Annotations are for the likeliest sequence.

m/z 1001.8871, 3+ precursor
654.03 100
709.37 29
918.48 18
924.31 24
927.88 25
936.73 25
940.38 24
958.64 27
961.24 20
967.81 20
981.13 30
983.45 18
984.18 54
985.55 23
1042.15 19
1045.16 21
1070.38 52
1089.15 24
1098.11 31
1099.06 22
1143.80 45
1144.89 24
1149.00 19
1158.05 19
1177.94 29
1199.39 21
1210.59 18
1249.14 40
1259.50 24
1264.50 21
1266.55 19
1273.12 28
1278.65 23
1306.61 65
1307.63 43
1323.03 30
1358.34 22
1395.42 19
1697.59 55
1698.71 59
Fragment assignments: 1306.61 -> y12, 654.03 -> y12²⁺, 927.88 -> y17²⁺, 709.37 -> b8, 1697.59 -> b17, 1273.12 -> b25²⁺, 1323.03 -> b26²⁺ +V, 1358.34 -> b27²⁺ +A, 918.48 -> y17-H2O²⁺, 1307.63 -> y12+i, 1698.71 -> b17+i
Top hit: VVAVIGAVVDVQFDGDLPPILNALEVANR - about even
Neutral mass: 3002.639 Da

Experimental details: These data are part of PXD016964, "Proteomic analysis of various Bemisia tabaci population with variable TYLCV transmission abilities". The sample comes from Bemisia tabaci. Sample conditions: material: whole adult insects; medium: cotton seedlings. Proteins were subjected to digestion with trypsin. Acquisition instrument: LTQ Orbitrap Velos. MS2 resolution: low (0.5 m/z tolerance).